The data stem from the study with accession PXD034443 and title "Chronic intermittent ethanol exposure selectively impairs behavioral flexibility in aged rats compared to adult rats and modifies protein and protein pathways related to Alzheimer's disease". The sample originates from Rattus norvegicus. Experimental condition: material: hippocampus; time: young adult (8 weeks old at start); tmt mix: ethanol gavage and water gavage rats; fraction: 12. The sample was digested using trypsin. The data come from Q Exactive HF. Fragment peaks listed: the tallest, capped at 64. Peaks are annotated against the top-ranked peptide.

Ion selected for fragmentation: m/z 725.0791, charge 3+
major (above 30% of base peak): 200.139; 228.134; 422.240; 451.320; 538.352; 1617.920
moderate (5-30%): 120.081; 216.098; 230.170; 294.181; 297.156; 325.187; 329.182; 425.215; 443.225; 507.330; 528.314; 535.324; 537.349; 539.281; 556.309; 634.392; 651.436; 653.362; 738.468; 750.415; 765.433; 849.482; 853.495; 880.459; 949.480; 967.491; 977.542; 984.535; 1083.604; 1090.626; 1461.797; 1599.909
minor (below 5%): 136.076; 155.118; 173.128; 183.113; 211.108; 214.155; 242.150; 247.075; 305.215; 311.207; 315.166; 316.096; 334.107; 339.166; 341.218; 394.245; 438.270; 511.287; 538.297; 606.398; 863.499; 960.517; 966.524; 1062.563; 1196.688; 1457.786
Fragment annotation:
mz,ion
200.139,a2
211.108,b2-NH3
214.155,int(QL-CO)
216.098,int(SQ)
228.134,b2
242.150,int(QL)
247.075,int(MD)
294.181,int(PPV)
297.156,b3-H2O
305.215,whole tag
315.166,b3
316.096,int(MDS-H2O)
325.187,int(PVQ)
329.182,int(LSQ)
334.107,int(MDS)
341.218,int(VQI)
422.240,int(PPVQ)
425.215,b4-H2O
438.270,int(PVQI)
443.225,b4
451.320,y1
528.314,a5
535.324,int(PPVQI)
538.297,b5-H2O
538.352,y2
539.281,b5-NH3
556.309,b5
634.392,int(PPVQIV)
651.436,y3
653.362,b6
738.468,y4
750.415,b7
849.482,b8
853.495,y5
960.517,b9-NH3
966.524,y6-H2O
977.542,b9
984.535,y6
1083.604,y7
1090.626,b10
1196.688,y8
1599.909,y12-H2O
1617.920,y12
Interpretation: NLSQLPPVQIVMDSLSK[+304.2071]
Posterior probability: 0.99
Chemical formula: C90[13C]7H166N22[15N]2O29S
Mass error: +0.3 ppm
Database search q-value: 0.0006
From protein: Hydroxyacid-oxoacid transhydrogenase, mitochondrial (Adhfe1, Q4QQW3)
Protein positions: 83-99
Measured neutral mass: 2172.215 Da
Order taken from the database: N1-L2